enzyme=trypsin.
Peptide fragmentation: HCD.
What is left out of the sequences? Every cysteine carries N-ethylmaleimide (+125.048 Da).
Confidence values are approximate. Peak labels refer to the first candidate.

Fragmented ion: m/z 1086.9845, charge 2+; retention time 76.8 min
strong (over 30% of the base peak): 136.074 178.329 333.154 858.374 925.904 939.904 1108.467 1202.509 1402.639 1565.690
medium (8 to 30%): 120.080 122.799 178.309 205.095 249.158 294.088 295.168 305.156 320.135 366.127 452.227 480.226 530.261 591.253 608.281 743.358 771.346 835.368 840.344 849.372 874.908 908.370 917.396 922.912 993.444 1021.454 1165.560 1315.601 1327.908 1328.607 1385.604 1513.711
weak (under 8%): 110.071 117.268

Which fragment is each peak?
- 295.168: y2 +LY
- 1202.509: y11
- 1315.601: y12 +I
- 1402.639: y13 +S
- 1565.690: y14 +Y
- 205.095: b2 +FG
- 333.154: b3 +Q
- 480.226: b4 +F
- 608.281: b5 +Q
- 771.346: b6 +Y
- 858.374: b7 +S
- 1165.560: b10 +IGH
- 1328.607: b11 +Y
- 1385.604: b12 +G
- 1513.711: b14 +GA
- 939.904: b17(2+) +SDY
- 591.253: b5-NH3
- 849.372: b16-H2O(2+)
- 305.156: a3
- 452.227: a4
- 366.127: SDY internal
- 110.071: imm H
- 120.080: imm F
- 136.074: imm Y

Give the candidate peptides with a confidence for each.
FGQFQYSIGHYGGASDYLY (0.99)

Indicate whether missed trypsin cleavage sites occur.
The peptide contains none.